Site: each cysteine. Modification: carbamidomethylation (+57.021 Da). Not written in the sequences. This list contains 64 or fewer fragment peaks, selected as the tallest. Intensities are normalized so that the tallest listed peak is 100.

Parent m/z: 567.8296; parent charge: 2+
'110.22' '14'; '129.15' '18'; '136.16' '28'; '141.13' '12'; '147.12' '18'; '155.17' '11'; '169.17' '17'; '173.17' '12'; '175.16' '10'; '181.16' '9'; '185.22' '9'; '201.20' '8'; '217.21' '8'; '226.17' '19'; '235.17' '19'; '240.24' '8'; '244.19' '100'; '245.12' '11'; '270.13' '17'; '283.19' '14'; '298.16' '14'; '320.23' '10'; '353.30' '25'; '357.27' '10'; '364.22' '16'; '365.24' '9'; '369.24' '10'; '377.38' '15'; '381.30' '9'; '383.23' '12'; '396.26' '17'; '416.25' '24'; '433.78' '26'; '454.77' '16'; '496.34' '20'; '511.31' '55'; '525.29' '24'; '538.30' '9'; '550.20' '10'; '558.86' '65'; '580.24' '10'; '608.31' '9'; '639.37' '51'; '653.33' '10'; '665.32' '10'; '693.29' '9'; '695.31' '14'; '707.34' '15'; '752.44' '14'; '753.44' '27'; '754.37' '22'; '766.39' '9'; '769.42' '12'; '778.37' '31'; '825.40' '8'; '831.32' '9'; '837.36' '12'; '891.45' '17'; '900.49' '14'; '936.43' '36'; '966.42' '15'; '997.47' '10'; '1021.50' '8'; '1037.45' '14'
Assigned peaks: y1 +K = 147.12; y2 +P = 244.19; y3 +L = 357.27; y6 +PNA = 639.37; y6^2 = 320.23; y7 +D = 754.37; y8 +A = 825.40; y9^2 +T(-h2o) = 454.77; y10 +L = 1021.50; y10^2 = 511.31; b4 = 381.30; b5 +D = 496.34; b7 +PN = 707.34; b8 +A = 778.37; b9 +L = 891.45; y1-H2O = 129.15; y2-H2O = 226.17; y5-NH3 = 525.29; a4 = 353.30; precursor-H2O^2 = 558.86
Call: LLT(-h2o)ADPNALPK (prob. 90%)
Theoretical neutral mass: 1133.6445 Da
Precursor error: +0.2 ppm
Bond coverage: 9 of 10
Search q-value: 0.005
Measured neutral mass: 1133.645 Da
Stretches of unproven order: P6-N7

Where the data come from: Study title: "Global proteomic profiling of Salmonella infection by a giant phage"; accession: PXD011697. The origin of the sample is Salmonella phage SPN3US. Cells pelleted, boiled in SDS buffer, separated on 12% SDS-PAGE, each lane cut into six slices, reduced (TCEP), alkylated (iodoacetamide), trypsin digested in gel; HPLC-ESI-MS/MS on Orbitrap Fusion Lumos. Sample details: material: cells; medium: M9CA medium with glucose. Enzymatic digestion was performed using trypsin. Instrument of acquisition: Orbitrap Fusion Lumos. Fragment masses are of low resolution, good to about 0.5 m/z.